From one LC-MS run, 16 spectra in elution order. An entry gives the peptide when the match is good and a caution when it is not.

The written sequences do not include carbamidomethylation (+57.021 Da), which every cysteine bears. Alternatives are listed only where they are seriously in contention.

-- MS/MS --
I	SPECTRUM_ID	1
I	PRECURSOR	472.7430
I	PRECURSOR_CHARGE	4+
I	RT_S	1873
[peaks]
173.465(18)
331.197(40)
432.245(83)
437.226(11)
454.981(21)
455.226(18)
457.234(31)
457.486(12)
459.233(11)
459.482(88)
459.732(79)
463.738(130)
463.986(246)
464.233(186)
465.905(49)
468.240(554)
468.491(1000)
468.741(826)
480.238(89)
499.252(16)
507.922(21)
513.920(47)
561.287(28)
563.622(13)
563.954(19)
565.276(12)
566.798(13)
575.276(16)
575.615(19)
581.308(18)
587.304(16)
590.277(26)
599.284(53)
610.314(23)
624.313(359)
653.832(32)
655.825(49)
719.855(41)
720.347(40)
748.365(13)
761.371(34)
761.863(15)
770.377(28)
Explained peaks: p-NH3^4+ at 468.491, p-NH3^4+ isotope at 468.741, p-H2O^4+ at 468.240, y4 at 432.245, b12-NH3^2+ at 599.284, b13-NH3^2+ at 655.825, b14-H2O^2+ at 719.855, y3 at 331.197, b14-NH3^2+ at 720.347, y13^2+ at 653.832, b15-H2O^2+ at 770.377, y5 at 561.287, y12^2+ at 610.314, y16^3+ isotope at 563.954, y17^3+ at 587.304, y11^2+ at 566.798, y16^3+ at 563.622, b5-NH3 at 565.276
Likeliest peptide: QARPESSSR(me)GGSLETPSK [0.35]

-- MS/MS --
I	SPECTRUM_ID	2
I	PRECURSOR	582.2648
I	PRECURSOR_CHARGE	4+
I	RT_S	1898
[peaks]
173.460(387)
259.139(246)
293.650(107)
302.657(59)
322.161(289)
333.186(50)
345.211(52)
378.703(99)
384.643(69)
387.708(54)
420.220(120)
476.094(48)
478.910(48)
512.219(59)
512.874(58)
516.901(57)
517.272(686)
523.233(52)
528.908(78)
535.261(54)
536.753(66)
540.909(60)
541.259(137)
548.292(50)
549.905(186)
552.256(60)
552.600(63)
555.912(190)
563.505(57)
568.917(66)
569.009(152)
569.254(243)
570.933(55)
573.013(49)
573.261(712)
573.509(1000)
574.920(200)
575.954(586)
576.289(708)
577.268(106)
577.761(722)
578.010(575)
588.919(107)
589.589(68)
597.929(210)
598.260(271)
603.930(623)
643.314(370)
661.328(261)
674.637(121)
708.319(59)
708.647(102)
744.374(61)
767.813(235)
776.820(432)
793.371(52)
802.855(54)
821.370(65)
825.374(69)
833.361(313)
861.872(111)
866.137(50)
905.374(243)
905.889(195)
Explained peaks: p-H2O^4+ at 577.761, y5 at 517.272, b18^3+ at 603.930, p-NH3^4+ at 578.010, b15^2+ at 776.820, y7-H2O at 643.314, b16^2+ at 833.361, y7-H2O^2+ at 322.161, y7 at 661.328, y5^2+ at 259.139, b15-H2O^2+ at 767.813, b17^3+ at 574.920, b16^3+ at 555.912, y4 at 420.220, b17^2+ at 861.872, y6-H2O^2+ at 293.650, y8-H2O^2+ at 378.703, y12-NH3^2+ at 552.256, y6^2+ at 302.657, y8^2+ at 387.708, y3 at 333.186
Likeliest peptide: GQTPNHN(deam)QRDGDSGSLGSPSASR [0.35] or GQTPN(deam)HNQRDGDSGSLGSPSASR [0.35] or GQ(deam)TPNHNQRDGDSGSLGSPSASR [0.15] or GQTPNHNQ(deam)RDGDSGSLGSPSASR [0.05]

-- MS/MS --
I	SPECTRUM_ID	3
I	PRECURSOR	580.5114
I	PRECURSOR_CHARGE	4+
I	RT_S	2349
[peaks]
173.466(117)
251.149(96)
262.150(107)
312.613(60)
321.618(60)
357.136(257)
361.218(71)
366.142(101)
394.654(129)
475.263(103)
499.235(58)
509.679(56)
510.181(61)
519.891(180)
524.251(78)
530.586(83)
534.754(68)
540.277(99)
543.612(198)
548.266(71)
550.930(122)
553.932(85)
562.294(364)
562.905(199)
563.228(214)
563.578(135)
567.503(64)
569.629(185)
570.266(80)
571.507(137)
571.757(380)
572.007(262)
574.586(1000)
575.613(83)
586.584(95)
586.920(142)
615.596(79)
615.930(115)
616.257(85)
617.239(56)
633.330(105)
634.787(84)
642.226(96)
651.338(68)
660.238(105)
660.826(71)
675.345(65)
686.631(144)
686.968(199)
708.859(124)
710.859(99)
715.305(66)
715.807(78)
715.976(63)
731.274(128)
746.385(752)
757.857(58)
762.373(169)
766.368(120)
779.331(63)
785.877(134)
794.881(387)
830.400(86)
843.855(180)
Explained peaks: y15^2+ at 794.881, y5 at 562.294, b7-H2O^2+ at 357.136, b16^3+ at 562.905, b20^3+ isotope at 686.968, b15^3+ at 519.891, b16^2+ at 843.855, y7 at 762.373, b20^3+ at 686.631, b17^3+ isotope at 586.920, y15-H2O^2+ at 785.877, b8^2+ at 394.654, b7 at 731.274, y13^2+ at 708.859, y14^2+ at 766.368, b18^3+ isotope at 615.930, y2 at 262.150, b6 at 660.238, y6 at 633.330, y4 at 475.263, b7^2+ at 366.142, b6-H2O at 642.226, b17^3+ at 586.584, y16^2+ at 830.400, y16^3+ at 553.932, b18^3+ at 615.596, b14^2+ isotope at 715.807, y3 at 361.218, y12^2+ at 651.338, b14^2+ at 715.305, b15^2+ at 779.331, b10^2+ isotope at 510.181, b6-H2O^2+ at 321.618, y14-NH3^2+ at 757.857, b12^2+ at 617.239, b10^2+ at 509.679
Likeliest peptide: HTSCSSAGN(deam)DSKPVQEASNVSR [0.99]
Formula: C90H147N31O39S | Error: -1.2 ppm | Bonds covered: 13 of 21

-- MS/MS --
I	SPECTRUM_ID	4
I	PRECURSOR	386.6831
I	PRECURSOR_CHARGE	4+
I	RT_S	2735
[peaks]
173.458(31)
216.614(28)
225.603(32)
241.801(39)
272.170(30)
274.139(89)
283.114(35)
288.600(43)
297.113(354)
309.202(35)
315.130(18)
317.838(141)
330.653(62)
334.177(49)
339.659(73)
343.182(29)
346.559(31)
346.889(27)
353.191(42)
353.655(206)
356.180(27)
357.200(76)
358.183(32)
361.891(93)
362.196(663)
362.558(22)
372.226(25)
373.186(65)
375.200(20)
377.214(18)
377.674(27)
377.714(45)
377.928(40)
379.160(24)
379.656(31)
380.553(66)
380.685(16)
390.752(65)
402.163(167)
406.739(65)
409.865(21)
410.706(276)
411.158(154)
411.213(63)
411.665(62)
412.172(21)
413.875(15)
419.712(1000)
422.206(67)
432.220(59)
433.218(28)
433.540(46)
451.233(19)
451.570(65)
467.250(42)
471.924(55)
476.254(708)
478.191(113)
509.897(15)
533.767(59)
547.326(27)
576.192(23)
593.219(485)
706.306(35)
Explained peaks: y7^2+ at 419.712, y8^2+ at 476.254, y6^2+ at 362.196, b5 at 593.219, y7-H2O^2+ at 410.706, y8^3+ at 317.838, b4 at 478.191, y9^2+ at 533.767, y6-H2O^2+ at 353.191, y8-H2O^2+ at 467.250, y6^3+ at 241.801, b6 at 706.306, y9^3+ at 356.180, b5-NH3 at 576.192, b3 at 315.130
Likeliest peptide: AENYDIS(fo)PADRHK [0.40]

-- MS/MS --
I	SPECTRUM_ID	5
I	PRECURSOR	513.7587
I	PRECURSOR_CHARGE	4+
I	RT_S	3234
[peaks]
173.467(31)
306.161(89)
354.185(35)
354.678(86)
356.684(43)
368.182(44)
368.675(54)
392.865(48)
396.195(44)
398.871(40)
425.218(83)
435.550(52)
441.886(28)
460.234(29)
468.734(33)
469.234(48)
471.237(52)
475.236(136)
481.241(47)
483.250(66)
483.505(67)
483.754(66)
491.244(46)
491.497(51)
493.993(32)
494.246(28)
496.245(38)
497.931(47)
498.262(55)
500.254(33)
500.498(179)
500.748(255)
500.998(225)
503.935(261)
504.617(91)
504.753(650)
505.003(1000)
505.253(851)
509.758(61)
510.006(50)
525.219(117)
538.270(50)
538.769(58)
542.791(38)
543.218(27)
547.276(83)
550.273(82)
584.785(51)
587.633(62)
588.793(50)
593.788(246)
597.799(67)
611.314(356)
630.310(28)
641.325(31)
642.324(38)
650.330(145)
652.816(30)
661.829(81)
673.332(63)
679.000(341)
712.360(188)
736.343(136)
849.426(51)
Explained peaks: y5 at 611.314, y14^3+ at 503.935, y11^2+ at 593.788, y6 at 712.360, y12^2+ at 650.330, b6-NH3 at 736.343, b4-H2O at 525.219, y5^2+ at 306.161, b7-NH3^2+ at 425.218, b10-H2O^2+ at 547.276, y10^2+ at 550.273, b12-H2O^2+ at 661.829, b11-H2O^2+ at 597.799, y16^3+ at 587.633, b6-NH3^2+ at 368.675, y8^2+ at 471.237, y11-H2O^2+ at 584.785, b7-NH3 at 849.426, y11^3+ at 396.195, b6-H2O^2+ at 368.182, y6^2+ at 356.684, b8-NH3^2+ at 468.734, y12-H2O^2+ at 641.325
Likeliest peptide: QYNHPILSSATQTPTHEK [0.90]
Formula: C89H138N26O30 | Error: -0.7 ppm | Bonds covered: 8 of 17

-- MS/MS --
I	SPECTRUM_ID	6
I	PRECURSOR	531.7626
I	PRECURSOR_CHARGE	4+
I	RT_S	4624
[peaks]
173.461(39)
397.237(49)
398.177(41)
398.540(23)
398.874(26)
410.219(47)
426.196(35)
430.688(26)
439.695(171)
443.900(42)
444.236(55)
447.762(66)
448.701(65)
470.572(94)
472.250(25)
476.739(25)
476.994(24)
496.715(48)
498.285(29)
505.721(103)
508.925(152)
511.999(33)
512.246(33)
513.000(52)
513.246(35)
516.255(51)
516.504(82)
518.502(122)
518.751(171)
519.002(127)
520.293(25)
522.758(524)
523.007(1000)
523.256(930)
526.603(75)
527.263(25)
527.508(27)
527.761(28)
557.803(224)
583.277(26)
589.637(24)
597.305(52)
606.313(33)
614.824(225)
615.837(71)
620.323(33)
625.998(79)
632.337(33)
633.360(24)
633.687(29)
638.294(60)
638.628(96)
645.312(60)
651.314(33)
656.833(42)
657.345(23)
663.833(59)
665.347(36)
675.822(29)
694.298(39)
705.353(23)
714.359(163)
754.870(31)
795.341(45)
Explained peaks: y11^2+ at 614.824, y10^2+ at 557.803, b9-H2O^2+ at 439.695, b10^2+ at 505.721, y8^2+ at 447.762, b9^2+ at 448.701, y12^3+ isotope at 444.236, y7^2+ at 397.237, b10-H2O^2+ at 496.715, y11^3+ at 410.219, b8 at 795.341, y12-NH3^2+ at 656.833, y12^3+ at 443.900, b8^2+ at 398.177, b7 at 694.298, y12^2+ at 665.347, y11-NH3^2+ at 606.313, p-NH3^4+ isotope at 527.761, p-NH3^4+ at 527.508, y9-H2O^2+ at 520.293, p-H2O^4+ at 527.263
Likeliest peptide: MAHPDAATTNGYTPLHISAR [0.55]

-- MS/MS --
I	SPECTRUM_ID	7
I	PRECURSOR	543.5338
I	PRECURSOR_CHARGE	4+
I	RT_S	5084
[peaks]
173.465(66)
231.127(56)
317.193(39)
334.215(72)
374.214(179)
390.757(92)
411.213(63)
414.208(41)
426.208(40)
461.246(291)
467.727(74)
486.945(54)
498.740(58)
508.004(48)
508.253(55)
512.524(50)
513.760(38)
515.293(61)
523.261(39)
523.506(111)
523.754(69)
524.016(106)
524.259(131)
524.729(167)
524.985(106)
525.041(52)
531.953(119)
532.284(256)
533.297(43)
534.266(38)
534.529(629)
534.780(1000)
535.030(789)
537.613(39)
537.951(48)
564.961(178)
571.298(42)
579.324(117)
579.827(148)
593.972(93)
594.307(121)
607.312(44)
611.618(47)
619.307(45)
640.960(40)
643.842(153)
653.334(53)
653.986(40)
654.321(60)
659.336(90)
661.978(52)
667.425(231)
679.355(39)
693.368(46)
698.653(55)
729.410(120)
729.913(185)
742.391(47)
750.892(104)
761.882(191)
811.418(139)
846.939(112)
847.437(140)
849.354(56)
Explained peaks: y5 at 461.246, y6 at 532.284, b13-H2O^2+ at 761.882, y4 at 374.214, y12^2+ at 643.842, y11^2+ isotope at 579.827, b15-H2O^2+ isotope at 847.437, b14-H2O^2+ at 811.418, y11^2+ at 579.324, b15-H2O^2+ at 846.939, y14^2+ at 750.892, y10^2+ at 515.293, b6-NH3 at 654.321, b9-H2O^2+ at 498.740, y5^2+ at 231.127, b6-H2O at 653.334, y8-H2O at 742.391, b11-H2O^2+ at 619.307, b4-H2O at 426.208, y3 at 317.193
Likeliest peptide: EGTRVQS(fo)VEQIREVASGAAR [0.40]

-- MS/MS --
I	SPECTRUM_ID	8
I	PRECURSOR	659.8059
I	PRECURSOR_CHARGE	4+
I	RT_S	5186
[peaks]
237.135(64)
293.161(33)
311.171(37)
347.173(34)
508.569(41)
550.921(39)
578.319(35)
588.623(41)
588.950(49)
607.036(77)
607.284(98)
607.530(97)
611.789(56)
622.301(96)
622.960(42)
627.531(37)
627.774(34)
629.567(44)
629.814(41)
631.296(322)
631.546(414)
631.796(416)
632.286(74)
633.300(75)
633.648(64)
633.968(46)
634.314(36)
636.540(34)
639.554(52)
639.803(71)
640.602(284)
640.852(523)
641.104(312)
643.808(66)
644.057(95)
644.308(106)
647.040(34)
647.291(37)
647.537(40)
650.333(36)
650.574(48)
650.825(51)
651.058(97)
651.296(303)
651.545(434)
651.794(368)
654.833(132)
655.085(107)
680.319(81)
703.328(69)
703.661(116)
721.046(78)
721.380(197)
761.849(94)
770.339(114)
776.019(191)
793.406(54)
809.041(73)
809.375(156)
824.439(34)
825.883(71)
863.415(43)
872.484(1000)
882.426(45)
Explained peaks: y20^4+ 2nd isotope at 631.796, y20^4+ isotope at 631.546, y20^4+ at 631.296, y18^3+ at 776.019, y19^3+ isotope at 809.375, y17^3+ isotope at 703.661, p-CH4SO^4+ 2nd isotope at 644.308, y19^4+ isotope at 607.284, y19^4+ 2nd isotope at 607.530, y15^3+ at 622.301, p-CH4SO^4+ isotope at 644.057, y12^2+ at 761.849, y11^2+ at 680.319, y19^4+ at 607.036, y19^3+ at 809.041, y13^2+ at 825.883, y17^3+ at 703.328, p-CH4SO^4+ at 643.808, y10^2+ at 611.789, y14^2+ at 882.426, y14^3+ at 588.623, y13^3+ at 550.921, b3 at 311.171, y5^2+ at 347.173, b3-H2O at 293.161
Likeliest peptide: NPVW(diox)NETLQYHGITEEDM(ox)QRK [0.35]

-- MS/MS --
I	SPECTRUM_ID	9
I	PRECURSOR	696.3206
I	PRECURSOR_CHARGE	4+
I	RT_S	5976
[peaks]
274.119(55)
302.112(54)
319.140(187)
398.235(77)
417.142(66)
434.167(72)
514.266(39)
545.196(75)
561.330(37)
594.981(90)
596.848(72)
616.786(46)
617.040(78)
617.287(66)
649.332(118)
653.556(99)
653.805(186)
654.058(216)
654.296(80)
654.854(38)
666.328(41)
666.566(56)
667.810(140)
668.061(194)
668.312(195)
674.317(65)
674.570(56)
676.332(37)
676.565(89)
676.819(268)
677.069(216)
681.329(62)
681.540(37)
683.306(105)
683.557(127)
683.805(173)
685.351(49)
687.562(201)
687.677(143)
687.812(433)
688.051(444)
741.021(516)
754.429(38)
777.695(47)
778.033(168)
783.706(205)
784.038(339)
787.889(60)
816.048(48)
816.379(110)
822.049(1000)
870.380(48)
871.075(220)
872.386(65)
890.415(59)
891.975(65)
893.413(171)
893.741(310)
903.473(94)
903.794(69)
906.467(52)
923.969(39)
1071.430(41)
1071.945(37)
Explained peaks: y21^3+ at 822.049, y19^3+ at 741.021, y20^3+ isotope at 784.038, y22^3+ at 871.075, y22^4+ 2nd isotope at 654.058, y20^3+ at 783.706, y23^4+ 2nd isotope at 668.312, y23^4+ isotope at 668.061, b3 at 319.140, y22^4+ isotope at 653.805, y18^3+ at 687.677, y23^4+ at 667.810, y17^3+ at 649.332, y22^4+ at 653.556, y16^3+ at 594.981, y21^4+ isotope at 617.040, y11^3+ at 398.235, b5-NH3 at 545.196, b4 at 434.167, y11^2+ at 596.848, y21^4+ 2nd isotope at 617.287, b4-NH3 at 417.142, y16^2+ at 891.975, b3-NH3 at 302.112, y21^4+ at 616.786, y14^2+ at 754.429, y10^2+ at 561.330
Likeliest peptide: NGFDQCDYGW(diox)LSDASVRHPVTVAR [0.35]

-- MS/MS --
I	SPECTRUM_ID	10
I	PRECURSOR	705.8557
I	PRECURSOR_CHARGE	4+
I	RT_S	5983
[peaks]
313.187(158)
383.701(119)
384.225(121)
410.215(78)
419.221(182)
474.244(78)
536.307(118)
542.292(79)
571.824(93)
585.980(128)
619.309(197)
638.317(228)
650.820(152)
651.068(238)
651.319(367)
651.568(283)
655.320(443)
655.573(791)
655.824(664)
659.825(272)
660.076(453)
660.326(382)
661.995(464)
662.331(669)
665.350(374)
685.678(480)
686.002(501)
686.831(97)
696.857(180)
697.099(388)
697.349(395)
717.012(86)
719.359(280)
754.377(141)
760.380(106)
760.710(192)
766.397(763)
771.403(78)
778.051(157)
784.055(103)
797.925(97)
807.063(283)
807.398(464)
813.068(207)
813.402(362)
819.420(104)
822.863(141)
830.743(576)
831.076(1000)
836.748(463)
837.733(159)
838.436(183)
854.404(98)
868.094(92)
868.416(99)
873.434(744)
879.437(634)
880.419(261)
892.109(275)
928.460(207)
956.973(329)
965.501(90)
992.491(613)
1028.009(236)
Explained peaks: y6 at 766.397, y16-NH3^2+ at 873.434, b19^3+ isotope at 662.331, y24^3+ at 879.437, b19^2+ at 992.491, b20^3+ at 685.678, b19^3+ at 661.995, y23^3+ at 836.748, y24^4+ isotope at 660.076, y24^4+ 2nd isotope at 660.326, y5 at 665.350, y22^3+ isotope at 813.402, b18^2+ at 956.973, b21^3+ at 719.359, b25^3+ at 892.109, y24^4+ at 659.825, b20^2+ at 1028.009, b18^3+ at 638.317, y22^3+ at 813.068, b17^2+ at 928.460, b17^3+ at 619.309, y20^3+ isotope at 760.710, y7^2+ at 419.221, b3 at 313.187, b4 at 384.225, y6^2+ at 383.701, y4 at 536.307, y20^3+ at 760.380, y7-H2O at 819.420, y21^3+ at 784.055, b24^3+ at 854.404, y9 at 965.501, b6 at 542.292, y7-H2O^2+ at 410.215, y9-H2O^2+ at 474.244
Likeliest peptide: ALQASALNAW(diox)RGQRDNAGAATEEFIK [0.75]

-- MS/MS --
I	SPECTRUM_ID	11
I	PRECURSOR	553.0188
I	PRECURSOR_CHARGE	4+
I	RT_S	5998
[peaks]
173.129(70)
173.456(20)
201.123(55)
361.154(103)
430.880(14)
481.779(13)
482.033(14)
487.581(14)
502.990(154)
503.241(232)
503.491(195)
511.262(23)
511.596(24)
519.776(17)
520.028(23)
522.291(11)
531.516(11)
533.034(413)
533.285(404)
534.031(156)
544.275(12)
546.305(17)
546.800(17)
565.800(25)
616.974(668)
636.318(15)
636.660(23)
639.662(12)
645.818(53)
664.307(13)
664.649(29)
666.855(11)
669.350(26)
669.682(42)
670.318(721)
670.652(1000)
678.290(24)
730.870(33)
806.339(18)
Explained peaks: y18^3+ isotope at 670.652, y18^3+ at 670.318, y17^3+ at 616.974, y18^4+ isotope at 503.241, y18^4+ 2nd isotope at 503.491, y18^4+ at 502.990, b3 at 361.154, a2 at 173.129, b2 at 201.123, y11^2+ at 645.818, y13^2+ at 730.870, y10^2+ at 565.800, y14^3+ isotope at 511.596, b6 at 678.290, y14^3+ at 511.262, y11^3+ at 430.880, y13^3+ at 487.581
Likeliest peptide: SLCPGYAGLCDAMKPIDGRK [0.85]
Formula: C93H153N27O29S3 | Error: -1.3 ppm | Bonds covered: 6 of 19 | Peptide ends: one end was not made by the enzyme

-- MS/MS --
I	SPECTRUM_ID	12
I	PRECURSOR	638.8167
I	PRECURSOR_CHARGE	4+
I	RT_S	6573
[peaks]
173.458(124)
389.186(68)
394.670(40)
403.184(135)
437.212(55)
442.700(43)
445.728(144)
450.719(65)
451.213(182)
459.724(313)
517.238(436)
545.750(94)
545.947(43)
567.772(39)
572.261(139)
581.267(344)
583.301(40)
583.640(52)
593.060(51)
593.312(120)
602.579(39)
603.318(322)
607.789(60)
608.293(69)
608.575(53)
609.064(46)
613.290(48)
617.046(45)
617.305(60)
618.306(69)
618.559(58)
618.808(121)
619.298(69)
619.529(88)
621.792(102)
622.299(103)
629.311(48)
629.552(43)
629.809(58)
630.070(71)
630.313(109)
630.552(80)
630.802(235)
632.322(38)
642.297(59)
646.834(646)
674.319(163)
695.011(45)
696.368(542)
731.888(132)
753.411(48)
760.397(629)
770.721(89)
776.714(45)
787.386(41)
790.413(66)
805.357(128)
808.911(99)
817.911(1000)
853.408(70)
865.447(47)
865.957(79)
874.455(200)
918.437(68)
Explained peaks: y16^2+ at 817.911, y12^2+ at 646.834, y15^2+ at 760.397, y13^2+ at 696.368, b8^2+ at 517.238, b10^2+ at 581.267, y11^2+ at 603.318, b7^2+ at 459.724, b11^2+ at 630.802, y17^2+ at 874.455, b7-NH3^2+ at 451.213, b12^2+ at 674.319, b10-H2O^2+ at 572.261, b6^2+ at 403.184, y14^2+ at 731.888, b6 at 805.357, b11-H2O^2+ isotope at 622.299, b11-H2O^2+ at 621.792, y16-H2O^2+ at 808.911, b9^2+ at 545.750, y21^3+ at 770.721, b7 at 918.437, b7-H2O^2+ at 450.719, b5 at 642.297, y17^3+ isotope at 583.640, y17-H2O^2+ at 865.447, b6-NH3^2+ at 394.670, y17^3+ at 583.301
Likeliest peptide: NQRQDYLN(deam)GAVSGSVQATDRLMK [0.90]
Formula: C105H174N34O38S | Error: -2.8 ppm | Bonds covered: 9 of 22

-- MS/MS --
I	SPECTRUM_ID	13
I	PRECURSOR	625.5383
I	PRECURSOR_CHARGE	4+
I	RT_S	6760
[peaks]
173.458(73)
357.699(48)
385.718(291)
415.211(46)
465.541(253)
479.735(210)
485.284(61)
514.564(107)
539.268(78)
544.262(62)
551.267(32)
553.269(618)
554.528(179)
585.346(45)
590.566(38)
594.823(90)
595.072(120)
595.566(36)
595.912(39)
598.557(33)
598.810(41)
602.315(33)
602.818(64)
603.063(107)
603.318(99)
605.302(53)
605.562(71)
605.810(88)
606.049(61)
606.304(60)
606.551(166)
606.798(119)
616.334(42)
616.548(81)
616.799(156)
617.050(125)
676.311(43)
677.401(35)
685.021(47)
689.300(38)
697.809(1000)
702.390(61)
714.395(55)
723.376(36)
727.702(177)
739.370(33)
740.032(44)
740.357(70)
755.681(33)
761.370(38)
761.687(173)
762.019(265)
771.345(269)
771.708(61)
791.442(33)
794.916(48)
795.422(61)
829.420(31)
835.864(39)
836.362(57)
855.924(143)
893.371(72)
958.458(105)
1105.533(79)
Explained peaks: y12^2+ at 697.809, b9^2+ at 553.269, y13^2+ at 771.345, y12^3+ at 465.541, b8^2+ at 479.735, y13^3+ at 514.564, b8 at 958.458, b9 at 1105.533, y15^2+ at 893.371, b9-H2O^2+ at 544.262, y14^2+ isotope at 836.362, b6 at 714.395, b6^2+ at 357.699, b7^2+ at 415.211, b5 at 585.346, y14^2+ at 835.864, y15^3+ at 595.912, y12-NH3^2+ at 689.300, b7 at 829.420
Likeliest peptide: LRFPAEDEFPDLS(fo)SHNNHM(ox)AK [0.20] or LRFPAEDEFPDLSS(fo)HNNHM(ox)AK [0.20]

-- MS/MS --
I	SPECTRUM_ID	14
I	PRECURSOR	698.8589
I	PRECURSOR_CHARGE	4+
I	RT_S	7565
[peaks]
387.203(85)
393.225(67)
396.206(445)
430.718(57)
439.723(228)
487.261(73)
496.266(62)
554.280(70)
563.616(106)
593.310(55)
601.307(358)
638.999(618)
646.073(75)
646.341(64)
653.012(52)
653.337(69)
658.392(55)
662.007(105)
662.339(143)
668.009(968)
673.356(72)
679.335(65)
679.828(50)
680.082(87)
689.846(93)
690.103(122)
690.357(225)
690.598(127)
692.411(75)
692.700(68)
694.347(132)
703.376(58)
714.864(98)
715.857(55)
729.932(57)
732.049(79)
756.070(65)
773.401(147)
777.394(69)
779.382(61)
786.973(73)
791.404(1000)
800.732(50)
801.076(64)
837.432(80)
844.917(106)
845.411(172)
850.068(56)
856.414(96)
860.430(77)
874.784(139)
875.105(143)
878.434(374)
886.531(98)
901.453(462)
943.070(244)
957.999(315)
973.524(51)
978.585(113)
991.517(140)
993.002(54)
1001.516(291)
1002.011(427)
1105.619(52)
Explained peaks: y7 at 791.404, b18^3+ at 668.009, b17^3+ at 638.999, b16^2+ at 901.453, y7^2+ at 396.206, b18^2+ isotope at 1002.011, y8 at 878.434, b16^3+ at 601.307, b17^2+ at 957.999, b18^2+ at 1001.516, y8^2+ at 439.723, y7-H2O at 773.401, y9 at 991.517, y6 at 694.347, b15^3+ at 563.616, b15^2+ at 844.917, b13^2+ at 714.864, y7-H2O^2+ at 387.203, y8-H2O at 860.430, y9-H2O^2+ at 487.261, b6-H2O at 653.337, y3 at 393.225, y9^2+ at 496.266, y8-H2O^2+ at 430.718, y5 at 593.310, b18-NH3^2+ at 993.002, y9-H2O at 973.524, b22^3+ at 800.732
Likeliest peptide: PPHEPLFAGPDRNPYLLSPTEAFAR [0.90]
Formula: C129H190N34O36 | Error: -0.6 ppm | Bonds covered: 8 of 24 | Peptide ends: one end was not made by the enzyme

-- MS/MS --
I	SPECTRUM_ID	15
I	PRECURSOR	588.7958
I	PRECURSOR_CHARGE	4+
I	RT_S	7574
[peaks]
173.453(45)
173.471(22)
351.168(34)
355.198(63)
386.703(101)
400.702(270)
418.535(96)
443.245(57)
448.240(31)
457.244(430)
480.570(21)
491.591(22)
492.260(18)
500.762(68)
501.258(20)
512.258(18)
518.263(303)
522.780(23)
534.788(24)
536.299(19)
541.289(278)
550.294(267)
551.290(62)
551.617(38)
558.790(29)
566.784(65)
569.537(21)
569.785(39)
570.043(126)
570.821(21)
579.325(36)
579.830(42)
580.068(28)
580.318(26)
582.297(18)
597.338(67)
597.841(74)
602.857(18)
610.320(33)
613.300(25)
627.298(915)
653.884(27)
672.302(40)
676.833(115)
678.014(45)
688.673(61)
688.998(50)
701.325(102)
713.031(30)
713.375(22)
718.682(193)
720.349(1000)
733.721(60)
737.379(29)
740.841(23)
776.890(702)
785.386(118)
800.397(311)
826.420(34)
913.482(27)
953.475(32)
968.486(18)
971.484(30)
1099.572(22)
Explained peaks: y12^2+ at 720.349, y10^2+ at 627.298, y13^2+ at 776.890, b8^2+ at 457.244, b7 at 800.397, y13^3+ at 518.263, b7^2+ at 400.702, b10^2+ at 550.294, y11^2+ at 676.833, b6 at 701.325, y10^3+ at 418.535, b9^2+ at 500.762, y14^3+ at 551.290, internal PVTDCV at 672.302, y14^2+ at 826.420, b6^2+ at 351.168, b8-H2O^2+ at 448.240, b8 at 913.482, b10 at 1099.572, y12^3+ at 480.570, y8-H2O^2+ at 512.258
Likeliest peptide: KPVTDCVISVPS(fo)FFTDAERR [0.20] or KPVTDCVISVPSFFT(fo)DAERR [0.15]

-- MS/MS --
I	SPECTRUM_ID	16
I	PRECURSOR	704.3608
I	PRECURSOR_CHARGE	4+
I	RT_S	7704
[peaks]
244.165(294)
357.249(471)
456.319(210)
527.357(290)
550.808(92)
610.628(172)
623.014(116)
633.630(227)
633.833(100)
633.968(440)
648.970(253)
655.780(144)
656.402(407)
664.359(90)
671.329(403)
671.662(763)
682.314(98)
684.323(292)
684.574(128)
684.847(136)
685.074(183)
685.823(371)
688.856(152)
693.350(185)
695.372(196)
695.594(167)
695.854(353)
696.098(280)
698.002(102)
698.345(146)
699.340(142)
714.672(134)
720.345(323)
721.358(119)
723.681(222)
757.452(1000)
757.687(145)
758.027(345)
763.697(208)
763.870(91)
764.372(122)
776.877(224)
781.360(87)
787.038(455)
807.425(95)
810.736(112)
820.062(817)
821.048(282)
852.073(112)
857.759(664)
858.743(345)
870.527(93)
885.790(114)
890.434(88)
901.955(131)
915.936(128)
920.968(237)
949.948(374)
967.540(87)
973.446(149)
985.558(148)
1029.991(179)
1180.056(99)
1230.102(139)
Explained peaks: y7 at 757.452, b21^3+ at 820.062, b22^3+ at 857.759, y3 at 357.249, b20^3+ at 787.038, y6 at 656.402, b18^3+ at 720.345, y2 at 244.165, y5 at 527.357, b16^3+ at 648.970, b13^2+ at 776.877, y4 at 456.319, b15^3+ at 610.628, y9 at 985.558, b20^2+ at 1180.056, y8 at 870.527, y9-H2O at 967.540
Likeliest peptide: IQFHNVKPECLDAYNS(fo)LTEAVLPK [0.40]

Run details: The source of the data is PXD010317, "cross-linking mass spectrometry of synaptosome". The sample derives from Mus musculus. Sample conditions: run type: fraction series; strain: C57BL/6; material: hippocampus; extract: synaptosome fraction; treatment: DSSO cross-linking; fraction: SCX fraction 18. Proteins were digested with trypsin. Mass spectrometer LTQ Orbitrap Elite, fragmentation CID.